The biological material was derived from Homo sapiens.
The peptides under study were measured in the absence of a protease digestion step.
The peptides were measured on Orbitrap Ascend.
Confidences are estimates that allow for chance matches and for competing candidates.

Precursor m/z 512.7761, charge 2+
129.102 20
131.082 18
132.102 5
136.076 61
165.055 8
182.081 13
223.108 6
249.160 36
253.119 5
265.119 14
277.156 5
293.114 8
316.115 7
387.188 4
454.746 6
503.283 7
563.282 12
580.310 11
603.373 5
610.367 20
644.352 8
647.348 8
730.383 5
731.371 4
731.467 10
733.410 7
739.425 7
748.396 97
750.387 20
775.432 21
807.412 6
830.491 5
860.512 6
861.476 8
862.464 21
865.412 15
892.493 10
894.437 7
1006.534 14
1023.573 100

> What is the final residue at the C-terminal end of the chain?
Leucine or isoleucine [L/I].

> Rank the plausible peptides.
YLTARNSSL, 0.98

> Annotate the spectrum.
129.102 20 n/a
131.082 18 n/a
132.102 5 y1
136.076 61 imm. Y
165.055 8 n/a
182.081 13 n/a
223.108 6 n/a
249.160 36 a2
253.119 5 n/a
265.119 14 n/a
277.156 5 b2
293.114 8 n/a
316.115 7 n/a
387.188 4 n/a
454.746 6 n/a
503.283 7 n/a
563.282 12 n/a
580.310 11 n/a
603.373 5 n/a
610.367 20 n/a
644.352 8 n/a
647.348 8 y6
730.383 5 y7-H2O
731.371 4 y7-NH3
731.467 10 n/a
733.410 7 n/a
739.425 7 n/a
748.396 97 y7
750.387 20 n/a
775.432 21 n/a
807.412 6 n/a
830.491 5 n/a
860.512 6 n/a
861.476 8 y8
862.464 21 n/a
865.412 15 n/a
892.493 10 n/a
894.437 7 n/a
1006.534 14 n/a
1023.573 100 n/a

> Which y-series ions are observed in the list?
y1, y6, y7 and y8.

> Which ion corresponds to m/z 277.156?
The peak at m/z 277.156 is b2: the first 2 residues (YL), charge 1+.

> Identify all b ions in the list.
b2.

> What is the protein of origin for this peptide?
ATP-binding cassette sub-family D member 3 (ABCD3, P28288), residues 7 to 15.